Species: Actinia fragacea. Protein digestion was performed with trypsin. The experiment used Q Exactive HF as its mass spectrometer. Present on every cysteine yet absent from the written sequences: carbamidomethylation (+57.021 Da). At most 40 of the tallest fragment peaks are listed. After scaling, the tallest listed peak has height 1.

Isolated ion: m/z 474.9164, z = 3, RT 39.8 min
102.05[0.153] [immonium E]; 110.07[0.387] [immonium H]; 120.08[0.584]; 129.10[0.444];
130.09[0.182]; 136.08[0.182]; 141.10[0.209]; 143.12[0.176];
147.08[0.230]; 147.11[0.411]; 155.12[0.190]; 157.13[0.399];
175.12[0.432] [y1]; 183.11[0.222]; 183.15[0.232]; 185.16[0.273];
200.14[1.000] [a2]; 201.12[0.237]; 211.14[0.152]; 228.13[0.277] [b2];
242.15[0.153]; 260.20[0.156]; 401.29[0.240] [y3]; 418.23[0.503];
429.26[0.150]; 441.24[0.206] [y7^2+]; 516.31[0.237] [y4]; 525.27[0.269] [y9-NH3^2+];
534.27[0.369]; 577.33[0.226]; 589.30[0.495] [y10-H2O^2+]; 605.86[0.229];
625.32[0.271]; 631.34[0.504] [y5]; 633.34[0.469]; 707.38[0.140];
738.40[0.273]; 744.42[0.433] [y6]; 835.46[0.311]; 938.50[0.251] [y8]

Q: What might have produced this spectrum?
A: NIEQGHLDDILR 99%

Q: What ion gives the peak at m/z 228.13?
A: The peak at m/z 228.13 is b2: the first 2 residues (NI), charge 1+.